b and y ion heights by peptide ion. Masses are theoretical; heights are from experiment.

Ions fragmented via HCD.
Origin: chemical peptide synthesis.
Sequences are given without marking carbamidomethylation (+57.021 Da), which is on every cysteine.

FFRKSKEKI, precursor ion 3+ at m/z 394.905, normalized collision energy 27
132.102 166 y1
260.197 83 y2
295.144 21 b2
302.687 62 y5^2
333.690 62 b5^2
397.737 146 b6^2
444.785 166 y7^2
451.245 21 b3
462.259 208 b7^2
518.319 999 y8^2
526.306 749 b8^2
579.340 125 b4
604.366 42 y5
666.372 42 b5
732.461 21 y6
794.467 125 b6
923.510 146 b7

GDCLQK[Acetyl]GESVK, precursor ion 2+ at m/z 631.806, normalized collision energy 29
147.113 230 y1
173.056 100 b2
246.181 100 y2
333.086 949 b3
333.213 330 y3
409.224 50 y7^2
446.170 140 b4
462.256 90 y4
465.766 50 y8^2
519.277 939 y5
545.782 330 y9^2
574.229 90 b5
603.295 10 y10^2
689.383 999 y6
744.334 120 b6
817.441 999 y7
930.525 619 y8
1017.431 10 b9
1090.556 100 y9
1116.499 10 b10

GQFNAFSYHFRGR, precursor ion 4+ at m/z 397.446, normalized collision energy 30
175.119 30 y1
186.087 170 b2
232.140 20 y2
268.159 20 y4^2
308.160 30 y7^3
333.156 50 b3
336.688 130 y5^2
418.220 200 y6^2
461.736 999 y7^2
535.270 400 y8^2
570.789 380 y9^2
627.810 230 y10^2
672.369 20 y5

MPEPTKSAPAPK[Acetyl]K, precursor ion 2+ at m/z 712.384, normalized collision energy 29
147.113 180 y1
229.101 150 b2
317.218 110 y2
327.203 140 y6^2
358.143 619 b3
414.271 999 y3
434.766 30 y8^2
485.290 30 y9^2
533.816 809 y10^2
582.361 310 y5
598.338 240 y11^2
639.332 150 b12^2
646.864 929 y12^2
684.339 100 b6
740.430 290 y7
771.371 20 b7
842.408 150 b8
868.525 80 y8
1010.498 599 b10
1066.625 899 y10
1195.668 170 y11
1277.656 100 b12
1292.721 100 y12

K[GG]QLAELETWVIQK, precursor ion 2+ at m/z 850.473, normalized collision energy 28
147.113 70 y1
275.171 240 y2
371.204 400 b2
388.255 400 y3
484.288 519 b3
487.324 210 y4
555.325 240 b4
656.848 80 b10^2
673.403 110 y5
684.367 260 b5
774.451 170 y6
797.452 140 b6
903.493 240 y7
926.494 180 b7
1016.578 300 y8
1027.542 120 b8
1145.620 470 y9
1213.621 120 b9
1216.657 809 y10
1312.690 230 b10
1329.741 999 y11
1425.774 160 b11
1457.800 110 y12

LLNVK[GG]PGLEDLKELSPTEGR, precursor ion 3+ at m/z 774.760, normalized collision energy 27
175.119 20 y1
227.175 100 b2
232.140 20 y2
341.218 170 b3
440.287 60 b4
508.772 20 y9^2
559.283 70 y5
565.314 50 y10^2
622.828 30 y11^2
646.315 100 y6
682.425 160 b5
687.349 20 y12^2
759.400 70 y7
772.402 40 y14^2
782.441 50 b13^2
820.928 999 y15^2
888.442 90 y8
941.997 400 y16^2
991.531 80 y17^2
1016.537 30 y9
1048.553 190 y18^2
1193.652 20 b10
1640.849 20 y15

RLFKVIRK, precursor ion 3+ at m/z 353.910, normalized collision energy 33
147.113 410 y1
258.187 90 y4^2
270.192 609 b2
273.182 10 b4^2
303.214 170 y2
322.234 20 y5^2
322.716 160 b5^2
416.298 999 y3
417.261 529 b3
457.308 10 b7^2
515.366 959 y4
545.356 589 b4
643.461 130 y5
790.530 20 y6

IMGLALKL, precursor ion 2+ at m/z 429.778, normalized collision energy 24
132.102 20 y1
245.132 240 b2
260.197 80 y2
302.153 60 b3
373.236 40 y7^2
373.281 40 y3
415.237 20 b4
444.318 90 y4
486.274 50 b5
557.402 30 y5
599.359 20 b6
614.424 999 y6
727.453 20 b7
745.464 390 y7

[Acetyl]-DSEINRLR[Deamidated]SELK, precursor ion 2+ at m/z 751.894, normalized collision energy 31
147.113 539 y1
260.197 999 y2
374.119 130 b3
476.271 849 y4
673.375 599 y11^2
870.432 120 b7
1243.591 430 b10
1356.675 160 b11

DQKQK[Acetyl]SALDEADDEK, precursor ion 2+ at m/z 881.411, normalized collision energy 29
244.093 370 b2
276.155 430 y2
372.188 120 b3
391.182 130 y3
500.246 270 b4
506.209 150 y4
577.246 240 y5
670.352 280 b5
706.289 290 y6
757.384 110 b6
759.868 999 y13^2
821.316 300 y7
823.897 470 y14^2
934.400 270 y8
1005.437 410 y9
1092.469 819 y10
1262.575 719 y11
1390.633 340 y12

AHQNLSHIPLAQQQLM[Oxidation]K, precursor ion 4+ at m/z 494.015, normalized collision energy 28
147.113 100 y1
209.103 150 b2
294.148 150 y2
301.159 20 b8^3
332.178 20 y5^2
337.162 40 b3
394.694 320 b7^2
396.208 30 y6^2
407.232 220 y3
437.570 20 b12^3
451.236 679 b8^2
480.257 30 b13^3
499.762 490 b9^2
535.291 230 y4
536.795 30 y9^2
556.304 999 b10^2
564.289 50 b5
591.823 509 b11^2
593.337 10 y10^2
651.321 30 b6
655.852 160 b12^2
663.349 240 y5
719.881 30 b13^2
783.910 30 b14^2
788.380 120 b7
791.408 40 y6
901.464 370 b8

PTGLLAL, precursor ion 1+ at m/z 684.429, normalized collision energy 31
199.108 130 b2
203.139 30 y2
256.129 380 b3
316.223 20 y3
369.213 999 b4
482.297 440 b5
553.334 310 b6

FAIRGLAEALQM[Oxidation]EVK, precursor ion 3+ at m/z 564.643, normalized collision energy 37
147.113 300 y1
219.113 140 b2
246.181 210 y2
325.663 20 y5^2
329.705 10 b6^2
365.224 20 b7^2
375.224 110 y3
382.205 60 y6^2
429.745 60 b8^2
465.264 20 b9^2
488.298 100 b4
522.259 270 y4
545.319 80 b5
650.318 410 y5
658.404 300 b6
729.441 609 b7
737.408 100 y13^2
763.402 290 y6
772.927 60 y14^2
834.439 190 y7
858.483 999 b8
929.520 739 b9
963.482 40 y8
1034.519 10 y9
1042.604 100 b10
1170.663 40 b11

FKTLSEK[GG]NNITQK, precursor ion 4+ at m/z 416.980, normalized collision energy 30
147.113 240 y1
245.155 20 y4^2
275.171 130 y2
276.171 220 b2
289.171 20 b5^2
302.177 20 y5^2
359.198 50 y6^2
376.219 999 y3
377.218 260 b3
464.249 30 b11^3
474.761 50 b7^2
480.267 30 y7^2
489.303 130 y4
490.302 100 b4
531.783 60 b8^2
577.334 50 b5
588.304 30 y9^2
588.804 50 b9^2
603.346 40 y5
706.377 40 b6
717.389 30 y6
948.515 20 b7
1062.558 20 b8